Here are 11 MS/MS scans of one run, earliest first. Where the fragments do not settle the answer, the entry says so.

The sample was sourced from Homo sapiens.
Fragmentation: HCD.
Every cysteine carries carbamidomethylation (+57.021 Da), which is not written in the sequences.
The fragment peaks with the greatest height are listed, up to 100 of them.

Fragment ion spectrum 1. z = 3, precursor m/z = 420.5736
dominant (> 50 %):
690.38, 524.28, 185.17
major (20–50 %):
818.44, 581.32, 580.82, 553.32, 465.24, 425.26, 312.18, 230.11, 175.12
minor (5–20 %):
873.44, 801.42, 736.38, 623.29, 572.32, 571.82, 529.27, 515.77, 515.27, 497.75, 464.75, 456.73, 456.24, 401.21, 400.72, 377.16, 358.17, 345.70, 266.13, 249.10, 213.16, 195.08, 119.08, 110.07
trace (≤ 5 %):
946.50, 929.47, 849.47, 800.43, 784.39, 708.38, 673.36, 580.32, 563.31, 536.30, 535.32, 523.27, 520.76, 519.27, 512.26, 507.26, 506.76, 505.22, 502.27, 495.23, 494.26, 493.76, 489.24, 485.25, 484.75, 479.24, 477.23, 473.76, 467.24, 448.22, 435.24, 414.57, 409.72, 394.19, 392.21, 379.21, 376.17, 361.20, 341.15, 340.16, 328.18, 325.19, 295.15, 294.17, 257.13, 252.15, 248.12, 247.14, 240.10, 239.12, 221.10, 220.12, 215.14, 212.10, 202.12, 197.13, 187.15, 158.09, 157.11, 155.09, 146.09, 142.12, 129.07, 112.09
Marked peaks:
175.12 → y1 +R
312.18 → y2 +H
425.26 → y3 +I
553.32 → y4 +Q
690.38 → y5 +H
345.70 → y5^2
818.44 → y6 +Q
409.72 → y6^2
946.50 → y7 +Q
473.76 → y7^2
524.28 → y8^2 +T
580.82 → y9^2 +I
213.16 → b2 +VI
157.11 → y1-18
158.09 → y1-17
294.17 → y2-18
295.15 → y2-17
535.32 → y4-18
536.30 → y4-17
673.36 → y5-17
801.42 → y6-17
401.21 → y6-17^2
929.47 → y7-17
465.24 → y7-17^2
515.27 → y8-18^2
515.77 → y8-17^2
571.82 → y9-18^2
185.17 → a2
414.57 → prec-18^3
187.15 → int IT-28
197.13 → int IT-18
202.12 → int TQ-28
212.10 → int TQ-18
215.14 → int IT
230.11 → int TQ
257.13 → int QQ
266.13 → int QH
340.16 → int TQQ-18
358.17 → int TQQ
379.21 → int HQI
394.19 → int QQH
495.23 → int TQQH
110.07 → immonium H
112.09 → immonium R-17
572.32 → y9-18^2+i
581.32 → y9^2+i
Peptide: VITQQHQIHR
Probability: 0.99

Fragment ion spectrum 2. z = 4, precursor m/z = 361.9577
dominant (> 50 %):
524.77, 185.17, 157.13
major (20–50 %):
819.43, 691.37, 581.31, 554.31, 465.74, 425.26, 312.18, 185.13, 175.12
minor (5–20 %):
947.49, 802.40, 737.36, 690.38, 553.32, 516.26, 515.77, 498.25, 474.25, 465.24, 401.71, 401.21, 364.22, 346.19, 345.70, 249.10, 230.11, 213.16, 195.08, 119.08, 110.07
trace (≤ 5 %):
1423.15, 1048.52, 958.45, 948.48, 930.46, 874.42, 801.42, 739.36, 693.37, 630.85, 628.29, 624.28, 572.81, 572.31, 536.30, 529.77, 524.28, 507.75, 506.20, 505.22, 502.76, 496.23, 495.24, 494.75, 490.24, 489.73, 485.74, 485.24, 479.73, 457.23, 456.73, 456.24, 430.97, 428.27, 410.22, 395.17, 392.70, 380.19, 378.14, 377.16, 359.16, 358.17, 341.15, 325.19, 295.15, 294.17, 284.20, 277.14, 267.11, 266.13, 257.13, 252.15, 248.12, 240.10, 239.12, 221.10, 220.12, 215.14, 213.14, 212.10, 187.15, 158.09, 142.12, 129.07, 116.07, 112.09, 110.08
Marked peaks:
175.12 → y1 +R
312.18 → y2 +H
425.26 → y3 +I
554.31 → y4 +Q[Deamidated]
691.37 → y5 +H
346.19 → y5^2
819.43 → y6 +Q
410.22 → y6^2
947.49 → y7 +Q
474.25 → y7^2
524.77 → y8^2 +T
581.31 → y9^2 +I
630.85 → y10^2 +V
185.13 → b2 +AI
284.20 → b3 +V
158.09 → y1-17
294.17 → y2-18
295.15 → y2-17
802.40 → y6-17
401.71 → y6-17^2
930.46 → y7-17
465.74 → y7-17^2
515.77 → y8-18^2
516.26 → y8-17^2
572.31 → y9-18^2
572.81 → y9-17^2
157.13 → a2
185.17 → int IV-28
187.15 → int IT-28
212.10 → int TQ-18
213.16 → int IV
215.14 → int IT
230.11 → int TQ
239.12 → int HQ[Deamidated]-28
257.13 → int QQ
266.13 → int QH
267.11 → int HQ[Deamidated]
358.17 → int TQQ
380.19 → int HQ[Deamidated]I
395.17 → int QHQ[Deamidated]
110.07 → immonium H
112.09 → immonium R-17
Peptide: AIVITQQHQ[Deamidated]IHR
Probability: 0.75
Alternative assignments: AIVITQQ[Deamidated]HQIHR [0.25]
Positional isomers that this scan does not fully resolve.

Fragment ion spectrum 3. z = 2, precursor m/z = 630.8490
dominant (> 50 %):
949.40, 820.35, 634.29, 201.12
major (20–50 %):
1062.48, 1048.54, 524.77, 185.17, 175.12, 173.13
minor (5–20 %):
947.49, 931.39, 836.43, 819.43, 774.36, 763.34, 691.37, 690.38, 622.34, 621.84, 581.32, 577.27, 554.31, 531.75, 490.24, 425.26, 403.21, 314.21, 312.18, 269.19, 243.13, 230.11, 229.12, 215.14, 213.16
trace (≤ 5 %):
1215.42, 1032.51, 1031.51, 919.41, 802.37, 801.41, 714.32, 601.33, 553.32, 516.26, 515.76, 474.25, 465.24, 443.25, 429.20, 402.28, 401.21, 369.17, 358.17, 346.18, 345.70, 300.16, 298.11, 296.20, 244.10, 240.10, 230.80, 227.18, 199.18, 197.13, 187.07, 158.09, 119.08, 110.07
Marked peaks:
175.12 → y1 +R
312.18 → y2 +H
425.26 → y3 +I
554.31 → y4 +Q[Deamidated]
691.37 → y5 +H
346.18 → y5^2
819.43 → y6 +Q
947.49 → y7 +Q
474.25 → y7^2
1048.54 → y8 +T
524.77 → y8^2
581.32 → y9^2 +I
213.16 → b2 +VI
314.21 → b3 +T
836.43 → b7
158.09 → y1-17
1031.51 → y8-17
515.76 → y8-18^2
516.26 → y8-17^2
296.20 → b3-18
185.17 → a2
621.84 → prec-18^2
622.34 → prec-17^2
358.17 → int TQQ
110.07 → immonium H
1032.51 → y8-17+i
Peptide: VITQQHQ[Deamidated]IHR
Probability: 0.50
Alternative assignments: VITQQ[Deamidated]HQIHR [0.45]
Positional isomers that this scan does not fully resolve.

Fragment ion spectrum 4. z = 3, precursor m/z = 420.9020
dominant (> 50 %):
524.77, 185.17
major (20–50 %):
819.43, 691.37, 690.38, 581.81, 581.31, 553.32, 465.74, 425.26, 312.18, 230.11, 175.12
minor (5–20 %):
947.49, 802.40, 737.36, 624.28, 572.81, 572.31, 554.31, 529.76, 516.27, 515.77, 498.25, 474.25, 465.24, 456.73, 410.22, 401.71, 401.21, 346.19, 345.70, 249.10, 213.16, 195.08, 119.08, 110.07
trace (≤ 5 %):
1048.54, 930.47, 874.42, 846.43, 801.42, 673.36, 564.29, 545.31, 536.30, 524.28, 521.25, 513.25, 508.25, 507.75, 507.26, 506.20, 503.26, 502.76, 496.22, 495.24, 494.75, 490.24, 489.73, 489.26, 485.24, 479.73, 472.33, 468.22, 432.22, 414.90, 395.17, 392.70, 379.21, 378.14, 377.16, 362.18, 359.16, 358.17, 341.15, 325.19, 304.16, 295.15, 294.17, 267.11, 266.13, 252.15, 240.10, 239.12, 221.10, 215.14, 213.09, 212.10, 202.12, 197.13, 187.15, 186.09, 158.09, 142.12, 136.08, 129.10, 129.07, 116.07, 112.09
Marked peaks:
175.12 → y1 +R
312.18 → y2 +H
425.26 → y3 +I
553.32 → y4 +Q
690.38 → y5 +H
345.70 → y5^2
819.43 → y6 +Q[Deamidated]
410.22 → y6^2
947.49 → y7 +Q
474.25 → y7^2
1048.54 → y8 +T
524.77 → y8^2
581.31 → y9^2 +I
213.16 → b2 +VI
158.09 → y1-17
294.17 → y2-18
295.15 → y2-17
536.30 → y4-17
673.36 → y5-17
802.40 → y6-17
465.74 → y7-17^2
515.77 → y8-18^2
572.31 → y9-18^2
185.17 → a2
414.90 → prec-18^3
187.15 → int IT-28
197.13 → int IT-18
202.12 → int TQ-28
212.10 → int TQ-18
215.14 → int IT
230.11 → int TQ
239.12 → int Q[Deamidated]H-28
266.13 → int HQ
267.11 → int Q[Deamidated]H
341.15 → int TQQ[Deamidated]-18
359.16 → int TQQ[Deamidated]
379.21 → int HQI
395.17 → int QQ[Deamidated]H
496.22 → int TQQ[Deamidated]H
110.07 → immonium H
112.09 → immonium R-17
516.27 → y8-18^2+i
572.81 → y9-18^2+i
581.81 → y9^2+i
Peptide: VITQQ[Deamidated]HQIHR
Probability: 0.95

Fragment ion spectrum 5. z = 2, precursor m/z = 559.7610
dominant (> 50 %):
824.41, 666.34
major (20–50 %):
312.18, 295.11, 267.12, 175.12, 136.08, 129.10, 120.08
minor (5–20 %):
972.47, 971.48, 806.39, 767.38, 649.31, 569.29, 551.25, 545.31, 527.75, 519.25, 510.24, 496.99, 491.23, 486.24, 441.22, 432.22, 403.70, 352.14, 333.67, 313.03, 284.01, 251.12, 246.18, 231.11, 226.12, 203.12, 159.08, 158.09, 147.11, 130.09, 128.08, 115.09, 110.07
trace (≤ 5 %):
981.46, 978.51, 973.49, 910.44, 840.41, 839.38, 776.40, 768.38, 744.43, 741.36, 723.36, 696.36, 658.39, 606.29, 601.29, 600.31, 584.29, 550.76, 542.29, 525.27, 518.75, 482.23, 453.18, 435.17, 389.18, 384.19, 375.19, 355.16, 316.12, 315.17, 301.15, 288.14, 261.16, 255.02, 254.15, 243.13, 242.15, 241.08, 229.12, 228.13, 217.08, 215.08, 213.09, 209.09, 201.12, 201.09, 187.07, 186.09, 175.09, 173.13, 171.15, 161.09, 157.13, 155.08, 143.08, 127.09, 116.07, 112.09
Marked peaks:
175.12 → y1 +R
312.18 → y2 +H
441.22 → y3 +E
569.29 → y4 +Q
666.34 → y5 +P
333.67 → y5^2
767.38 → y6 +T
384.19 → y6^2
824.41 → y7 +G
971.48 → y8 +F
486.24 → y8^2
295.11 → b2 +M[Oxidation]F
352.14 → b3 +G
453.18 → b4 +T
158.09 → y1-17
649.31 → y5-17
375.19 → y6-18^2
806.39 → y7-18
403.70 → y7-18^2
231.11 → b2-64
288.14 → b3-64
389.18 → b4-64
435.17 → b4-18
267.12 → a2
159.08 → int GT
226.12 → int PQ
355.16 → int PQE
110.07 → immonium H
112.09 → immonium R-17
120.08 → immonium F
Peptide: M[Oxidation]FGTPQEHR
Probability: 0.99

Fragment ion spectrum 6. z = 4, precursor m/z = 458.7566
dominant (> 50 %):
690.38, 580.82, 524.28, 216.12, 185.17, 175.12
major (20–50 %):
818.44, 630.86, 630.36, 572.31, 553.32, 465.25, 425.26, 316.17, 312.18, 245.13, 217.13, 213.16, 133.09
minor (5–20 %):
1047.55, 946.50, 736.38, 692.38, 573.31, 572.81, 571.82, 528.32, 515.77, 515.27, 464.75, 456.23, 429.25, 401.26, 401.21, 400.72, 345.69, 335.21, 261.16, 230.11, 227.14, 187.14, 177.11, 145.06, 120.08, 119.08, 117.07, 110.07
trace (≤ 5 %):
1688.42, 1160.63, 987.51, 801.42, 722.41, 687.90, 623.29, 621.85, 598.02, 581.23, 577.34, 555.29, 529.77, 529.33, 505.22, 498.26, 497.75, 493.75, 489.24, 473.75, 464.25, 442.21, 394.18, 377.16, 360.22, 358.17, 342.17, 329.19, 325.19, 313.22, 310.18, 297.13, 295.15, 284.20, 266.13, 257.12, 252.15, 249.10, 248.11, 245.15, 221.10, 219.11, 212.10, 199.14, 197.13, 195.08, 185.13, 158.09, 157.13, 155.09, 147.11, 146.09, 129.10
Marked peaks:
175.12 → y1 +R
312.18 → y2 +H
425.26 → y3 +I
553.32 → y4 +Q
690.38 → y5 +H
345.69 → y5^2
818.44 → y6 +Q
946.50 → y7 +Q
473.75 → y7^2
1047.55 → y8 +T
524.28 → y8^2
1160.63 → y9 +I
580.82 → y9^2
630.36 → y10^2 +V
722.41 → y12^2 +AI
145.06 → b2 +GS
573.31 → b6
158.09 → y1-17
295.15 → y2-17
801.42 → y6-17
401.21 → y6-17^2
465.25 → y7-17^2
515.27 → y8-18^2
515.77 → y8-17^2
571.82 → y9-18^2
572.31 → y9-17^2
621.85 → y10-17^2
442.21 → b5-18
555.29 → b6-18
117.07 → a2
157.13 → int AI-28
185.13 → int AI
185.17 → int IV-28
212.10 → int TQ-18
213.16 → int IV
217.13 → int PF-28
219.11 → int FA
230.11 → int TQ
245.13 → int PF
257.12 → int QQ
266.13 → int QH
284.20 → int AIV
316.17 → int PFA
358.17 → int TQQ
394.18 → int QQH
429.25 → int PFAI
528.32 → int PFAIV
110.07 → immonium H
120.08 → immonium F
630.86 → y10^2+i
Peptide: GSPFAIVITQQHQIHR
Probability: 0.99

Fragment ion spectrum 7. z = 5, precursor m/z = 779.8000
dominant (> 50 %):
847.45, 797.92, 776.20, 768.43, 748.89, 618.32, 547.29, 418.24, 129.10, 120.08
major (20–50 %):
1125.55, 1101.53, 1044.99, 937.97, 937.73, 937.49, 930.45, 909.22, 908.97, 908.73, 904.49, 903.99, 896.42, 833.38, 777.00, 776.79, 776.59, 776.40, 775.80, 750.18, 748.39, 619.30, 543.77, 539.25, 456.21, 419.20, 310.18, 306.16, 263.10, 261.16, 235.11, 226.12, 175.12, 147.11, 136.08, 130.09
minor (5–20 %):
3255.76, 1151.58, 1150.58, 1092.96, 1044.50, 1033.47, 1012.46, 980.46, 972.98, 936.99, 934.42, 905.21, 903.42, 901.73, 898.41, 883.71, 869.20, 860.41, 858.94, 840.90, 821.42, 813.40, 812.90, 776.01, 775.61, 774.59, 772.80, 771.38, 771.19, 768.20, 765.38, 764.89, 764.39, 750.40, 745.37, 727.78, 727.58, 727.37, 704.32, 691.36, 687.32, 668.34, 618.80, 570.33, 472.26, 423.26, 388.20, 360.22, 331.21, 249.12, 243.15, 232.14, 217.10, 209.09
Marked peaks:
175.12 → y1 +R
232.14 → y2 +G
331.21 → y3 +V
418.24 → y4 +S
547.29 → y5 +E
618.32 → y6 +A
896.42 → y8 +DY
1125.55 → y10 +TK
691.36 → y12^2 +KQ
748.39 → y13^2 +N
797.92 → y14^2 +V
847.45 → y15^2 +V
903.99 → y16^2 +I
1044.99 → b17^2
1101.53 → b18^2 +I
618.80 → y11-17^2
776.20 → prec-18^5
776.40 → prec-17^5
419.20 → int RFD
120.08 → immonium F
136.08 → immonium Y
748.89 → y13^2+i
904.49 → y16^2+i
Peptide: EEIQ[Deamidated]RRFDAERPVDCSVIVVNKQTKDYAESVGR
Probability: 0.65
Alternative assignments: EEIQRRFDAERPVDCSVIVVNKQTKDYAESVGR selected as M+1 [0.25]
The 1 Da shift has two readings: isotope or deamidation.

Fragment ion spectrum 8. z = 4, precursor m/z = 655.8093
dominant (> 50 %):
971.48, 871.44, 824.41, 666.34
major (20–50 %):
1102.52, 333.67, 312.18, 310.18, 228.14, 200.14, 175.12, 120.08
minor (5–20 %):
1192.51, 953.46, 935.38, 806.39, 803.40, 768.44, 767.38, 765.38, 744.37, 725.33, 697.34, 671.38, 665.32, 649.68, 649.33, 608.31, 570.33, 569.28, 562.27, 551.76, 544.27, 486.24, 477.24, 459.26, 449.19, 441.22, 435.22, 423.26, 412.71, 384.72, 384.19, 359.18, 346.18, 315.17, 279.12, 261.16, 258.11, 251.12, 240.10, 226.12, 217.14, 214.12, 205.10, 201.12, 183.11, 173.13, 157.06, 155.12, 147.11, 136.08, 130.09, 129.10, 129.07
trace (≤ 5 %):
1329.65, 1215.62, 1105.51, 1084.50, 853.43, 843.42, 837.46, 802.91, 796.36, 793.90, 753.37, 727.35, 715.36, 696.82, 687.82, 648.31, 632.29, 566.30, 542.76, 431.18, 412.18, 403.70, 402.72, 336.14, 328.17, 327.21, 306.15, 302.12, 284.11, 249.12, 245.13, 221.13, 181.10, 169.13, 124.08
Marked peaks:
175.12 → y1 +R
312.18 → y2 +H
441.22 → y3 +E
569.28 → y4 +Q
666.34 → y5 +P
333.67 → y5^2
767.38 → y6 +T
384.19 → y6^2
824.41 → y7 +G
412.71 → y7^2
971.48 → y8 +F
486.24 → y8^2
1102.52 → y9 +M
551.76 → y9^2
608.31 → y10^2 +I
1329.65 → y11 +N
665.32 → y11^2
765.38 → y13^2 +TV
727.35 → b18^3
806.39 → y7-18
403.70 → y7-18^2
953.46 → y8-18
477.24 → y8-18^2
1084.50 → y9-18
542.76 → y9-18^2
173.13 → int TV-28
183.11 → int TV-18
200.14 → int NI-28
201.12 → int TV
205.10 → int FG
214.12 → int VN
217.14 → int IM-28
226.12 → int PQ
228.14 → int NI
240.10 → int QE-18
245.13 → int IM
251.12 → int MF-28
258.11 → int QE
279.12 → int MF
306.15 → int FGT
315.17 → int TVN
327.21 → int VNI
336.14 → int MFG
359.18 → int NIM
120.08 → immonium F
Peptide: [Carbamyl]-QHQ[Deamidated]IHRSCTVNIMFGTPQEHR
Probability: 0.30
Alternative assignments: [Carbamyl]-QHQIHRSCTVNIMFGTPQEHR selected as M+1 [0.30]; [Carbamyl]-Q[Deamidated]HQIHRSCTVNIMFGTPQEHR [0.25]

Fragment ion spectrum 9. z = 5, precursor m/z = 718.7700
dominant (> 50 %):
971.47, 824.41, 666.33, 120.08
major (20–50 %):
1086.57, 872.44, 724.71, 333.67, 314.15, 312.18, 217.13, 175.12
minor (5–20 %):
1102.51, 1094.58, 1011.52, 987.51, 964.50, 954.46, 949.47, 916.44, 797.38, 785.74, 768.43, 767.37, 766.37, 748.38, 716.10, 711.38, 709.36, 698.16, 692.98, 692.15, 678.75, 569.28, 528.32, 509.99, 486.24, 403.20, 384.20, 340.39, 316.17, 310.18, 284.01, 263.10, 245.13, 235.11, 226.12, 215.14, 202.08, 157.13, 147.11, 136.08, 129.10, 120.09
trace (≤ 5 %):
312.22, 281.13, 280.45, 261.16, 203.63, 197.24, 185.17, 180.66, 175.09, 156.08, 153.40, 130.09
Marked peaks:
175.12 → y1 +R
312.18 → y2 +H
569.28 → y4 +QE
666.33 → y5 +P
333.67 → y5^2
767.37 → y6 +T
384.20 → y6^2
824.41 → y7 +G
971.47 → y8 +F
486.24 → y8^2
1102.51 → y9 +M
954.46 → y8-17
215.14 → int IT
217.13 → int PF-28
226.12 → int PQ
245.13 → int PF
316.17 → int PFA
403.20 → int SPFA
120.08 → immonium F
Peptide: GSPFAIVITQQHQIHRSCTVNIMFGTPQEHR
Probability: 0.90

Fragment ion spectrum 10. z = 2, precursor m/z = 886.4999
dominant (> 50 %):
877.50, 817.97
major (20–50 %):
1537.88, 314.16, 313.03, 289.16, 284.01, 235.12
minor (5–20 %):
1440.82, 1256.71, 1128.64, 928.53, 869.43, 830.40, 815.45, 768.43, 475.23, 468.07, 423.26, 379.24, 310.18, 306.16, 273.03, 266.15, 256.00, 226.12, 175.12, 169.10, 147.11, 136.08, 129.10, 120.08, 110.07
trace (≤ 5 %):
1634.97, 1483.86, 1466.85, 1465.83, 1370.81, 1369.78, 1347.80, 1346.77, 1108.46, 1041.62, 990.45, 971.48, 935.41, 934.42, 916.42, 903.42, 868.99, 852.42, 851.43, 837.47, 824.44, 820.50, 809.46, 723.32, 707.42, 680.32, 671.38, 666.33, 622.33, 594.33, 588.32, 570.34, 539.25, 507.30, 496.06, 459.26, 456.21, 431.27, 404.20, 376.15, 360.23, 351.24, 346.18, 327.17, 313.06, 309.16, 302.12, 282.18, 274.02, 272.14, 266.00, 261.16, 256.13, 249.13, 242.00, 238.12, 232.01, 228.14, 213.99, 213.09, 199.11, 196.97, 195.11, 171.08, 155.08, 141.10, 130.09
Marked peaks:
175.12 → y1 +R
289.16 → y2 +N
404.20 → y3 +D
475.23 → y4 +A
588.32 → y5 +L
815.45 → y7 +NL
928.53 → y8 +I
1041.62 → y9 +L
1128.64 → y10 +S
1256.71 → y11 +Q
1369.78 → y12 +I
1440.82 → y13 +A
1537.88 → y14 +P
817.97 → y15^2 +P
235.12 → b2 +HP
1483.86 → b14
272.14 → y2-17
809.46 → y15-17^2
314.16 → b3-18
1465.83 → b14-18
877.50 → prec-18^2
141.10 → int PA-28
169.10 → int PA
195.11 → int PP
228.14 → int IN
266.15 → int PPA
282.18 → int PAI
379.24 → int PPAI
507.30 → int PPAIQ
110.07 → immonium H
1466.85 → b14-18+i
Peptide: HPPAIQSLINLLADNR
Probability: 0.99

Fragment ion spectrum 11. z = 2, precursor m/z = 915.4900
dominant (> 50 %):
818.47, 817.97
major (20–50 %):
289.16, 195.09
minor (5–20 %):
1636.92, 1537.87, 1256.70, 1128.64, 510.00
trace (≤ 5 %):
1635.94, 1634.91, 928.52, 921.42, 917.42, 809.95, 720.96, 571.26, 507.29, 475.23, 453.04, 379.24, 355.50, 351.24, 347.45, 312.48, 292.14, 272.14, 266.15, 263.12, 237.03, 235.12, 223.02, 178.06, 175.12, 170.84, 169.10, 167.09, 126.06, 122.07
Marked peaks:
175.12 → y1 +R
289.16 → y2 +N
475.23 → y4 +AD
928.52 → y8
1128.64 → y10 +SL
1256.70 → y11 +Q
1537.87 → y14 +PAI
1634.91 → y15 +P
817.97 → y15^2
195.09 → b2 +GH
292.14 → b3 +P
272.14 → y2-17
167.09 → a2
169.10 → int PA
235.12 → int HP
266.15 → int PPA
379.24 → int PPAI
507.29 → int PPAIQ
818.47 → y15^2+i
Peptide: GHPPAIQSLINLLADNR selected as M+1
Probability: 0.90